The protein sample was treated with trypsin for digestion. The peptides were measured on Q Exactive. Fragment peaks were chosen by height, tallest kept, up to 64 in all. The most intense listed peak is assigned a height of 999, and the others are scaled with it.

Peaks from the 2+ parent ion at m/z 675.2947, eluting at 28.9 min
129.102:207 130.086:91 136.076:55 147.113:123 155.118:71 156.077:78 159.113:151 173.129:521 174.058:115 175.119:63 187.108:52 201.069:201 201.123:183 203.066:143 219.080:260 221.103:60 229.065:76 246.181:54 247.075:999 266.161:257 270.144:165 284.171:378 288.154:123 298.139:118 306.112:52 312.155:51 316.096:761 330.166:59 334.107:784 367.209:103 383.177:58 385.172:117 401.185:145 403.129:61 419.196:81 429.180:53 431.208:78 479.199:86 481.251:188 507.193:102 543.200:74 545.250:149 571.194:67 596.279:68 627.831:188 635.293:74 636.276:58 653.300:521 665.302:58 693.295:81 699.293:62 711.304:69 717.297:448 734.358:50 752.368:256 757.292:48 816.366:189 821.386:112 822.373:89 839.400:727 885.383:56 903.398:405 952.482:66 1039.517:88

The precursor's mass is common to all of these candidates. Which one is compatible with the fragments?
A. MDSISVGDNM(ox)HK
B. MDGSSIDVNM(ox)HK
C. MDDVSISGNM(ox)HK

A fits best. The b and y ions that match come to 9 for A, 5 for B and 5 for C.

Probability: 99%
Fragment ions: 247.075 (b2); 334.107 (b3); 316.096 (b3-H2O); 839.400 (y8-CH4SO); 653.300 (y6-CH4SO); 173.129 (internal SI-CO); 717.297 (y6); 903.398 (y8); 284.171 (y2); 219.080 (a2); 266.161 (y2-H2O); 752.368 (y7-CH4SO); 129.102 (y1-H2O); 816.366 (y7); 481.251 (y4-CH4SO); 201.123 (internal SI); 270.144 (internal SIS-H2O); 159.113 (internal SV-CO); 545.250 (y4); 203.066 (internal DS); 147.113 (y1); 288.154 (internal SIS); 367.209 (y3-CH4SO); 130.086 (y1-NH3); 1039.517 (y10-CH4SO); 431.208 (y3); 229.065 (b2-H2O); 596.279 (y5-CH4SO); 952.482 (y9-CH4SO); 699.293 (y6-H2O); 885.383 (y8-H2O); 429.180 (b4-H2O); 187.108 (internal SV); 306.112 (a3)